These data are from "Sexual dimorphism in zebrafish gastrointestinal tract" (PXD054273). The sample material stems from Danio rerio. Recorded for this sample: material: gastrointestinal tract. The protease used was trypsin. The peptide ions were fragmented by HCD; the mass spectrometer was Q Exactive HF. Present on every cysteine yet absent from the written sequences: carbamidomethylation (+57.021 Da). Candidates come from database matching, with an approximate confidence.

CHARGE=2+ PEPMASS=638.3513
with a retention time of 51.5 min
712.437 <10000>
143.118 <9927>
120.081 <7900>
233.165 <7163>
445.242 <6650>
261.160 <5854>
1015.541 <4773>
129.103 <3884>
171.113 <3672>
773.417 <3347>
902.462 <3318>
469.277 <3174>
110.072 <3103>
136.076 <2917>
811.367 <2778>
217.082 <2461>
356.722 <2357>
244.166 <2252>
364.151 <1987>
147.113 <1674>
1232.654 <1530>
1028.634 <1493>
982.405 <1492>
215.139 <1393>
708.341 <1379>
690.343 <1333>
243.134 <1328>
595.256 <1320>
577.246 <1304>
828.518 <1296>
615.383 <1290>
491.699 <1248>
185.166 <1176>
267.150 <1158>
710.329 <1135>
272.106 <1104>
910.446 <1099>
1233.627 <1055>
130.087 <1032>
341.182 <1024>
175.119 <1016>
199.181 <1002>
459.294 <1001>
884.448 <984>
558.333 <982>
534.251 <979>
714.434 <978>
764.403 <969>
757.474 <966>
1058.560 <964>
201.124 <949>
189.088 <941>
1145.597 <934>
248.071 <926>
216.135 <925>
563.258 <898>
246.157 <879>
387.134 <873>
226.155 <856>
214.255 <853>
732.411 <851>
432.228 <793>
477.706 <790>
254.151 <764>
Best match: LFLETNLPSGGK
Estimated confidence: high, 99%
Modifications: none; Elemental formula: C58H94N14O18; Error: +0.8 ppm; Explained intensity: 36%; Bond coverage: 7 of 11; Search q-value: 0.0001; Observed mass: 1274.688 Da
Annotation: {"immonium F": 120.081, "y1-H2O": 129.103, "y1-NH3": 130.087, "y1": 147.113, "a2": 233.165, "b2": 261.160, "y5": 445.242, "y6": 558.333, "y8": 773.417, "y9-H2O": 884.448, "y9": 902.462, "b9": 1015.541, "y11-NH3": 1145.597}